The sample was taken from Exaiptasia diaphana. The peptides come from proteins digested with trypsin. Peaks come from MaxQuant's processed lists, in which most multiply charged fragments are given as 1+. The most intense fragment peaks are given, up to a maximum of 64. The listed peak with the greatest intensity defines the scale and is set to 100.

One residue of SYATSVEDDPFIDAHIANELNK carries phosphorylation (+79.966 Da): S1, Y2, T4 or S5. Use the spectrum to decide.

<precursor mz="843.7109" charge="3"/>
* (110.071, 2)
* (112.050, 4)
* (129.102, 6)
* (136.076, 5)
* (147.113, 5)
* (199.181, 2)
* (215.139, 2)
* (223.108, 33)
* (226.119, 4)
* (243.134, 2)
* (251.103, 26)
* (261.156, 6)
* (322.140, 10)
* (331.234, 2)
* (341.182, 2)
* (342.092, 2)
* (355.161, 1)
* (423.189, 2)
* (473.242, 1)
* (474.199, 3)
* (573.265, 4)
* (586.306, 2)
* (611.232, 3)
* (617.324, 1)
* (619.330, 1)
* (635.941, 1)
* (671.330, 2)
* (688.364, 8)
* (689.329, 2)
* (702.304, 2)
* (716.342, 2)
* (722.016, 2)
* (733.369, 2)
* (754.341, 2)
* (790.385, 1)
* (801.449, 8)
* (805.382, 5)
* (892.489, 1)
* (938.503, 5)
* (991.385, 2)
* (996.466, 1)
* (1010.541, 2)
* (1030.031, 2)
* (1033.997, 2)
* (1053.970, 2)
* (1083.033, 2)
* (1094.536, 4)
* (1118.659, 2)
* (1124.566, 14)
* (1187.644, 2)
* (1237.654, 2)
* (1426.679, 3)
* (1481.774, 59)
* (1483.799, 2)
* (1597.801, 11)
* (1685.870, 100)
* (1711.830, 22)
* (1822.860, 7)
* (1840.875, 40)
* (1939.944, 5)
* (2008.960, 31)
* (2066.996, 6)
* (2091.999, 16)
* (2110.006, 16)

Site: S5. Peptide: SYATS(ph)VEDDPFIDAHIANELNK. Take b4+ at 423.189 and y18++ at 1053.970: this evidence fits S5 and not T4. When tested against b2+ at 251.103, b3+ at 322.140 and y18++ at 1053.970, the placement at S5 holds and the placement at Y2 does not. For b2+ at 251.103, b3+ at 322.140 and y18++ at 1053.970, S5 gives a match and placement on S1 gives none.

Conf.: 98%
Fragment annotation: 147.113 (y1+); 261.156 (y2+); 617.324 (y5+); 688.364 (y6+); 801.449 (y7+); 938.503 (y8+); 1124.566 (y10+); 1237.654 (y11+); 619.330 (y11++); 1481.774 (y13+); 1711.830 (y15+); 1840.875 (y16+); 1939.944 (y17+); 1053.970 (y18++); 251.103 (b2+); 322.140 (b3+); 423.189 (b4+); 129.102 (y1-H2O+); 671.330 (y6-NH3+); 790.385 (y14-NH3++); 1822.860 (y16-H2O+); 2008.960 (y18-H3PO4+); 2110.006 (y19-H3PO4+); 223.108 (a2+); 215.139 (internal-EL-CO); 243.134 (internal-EL); 473.242 (internal-DPFI); 110.071 (H immonium); 136.076 (Y immonium)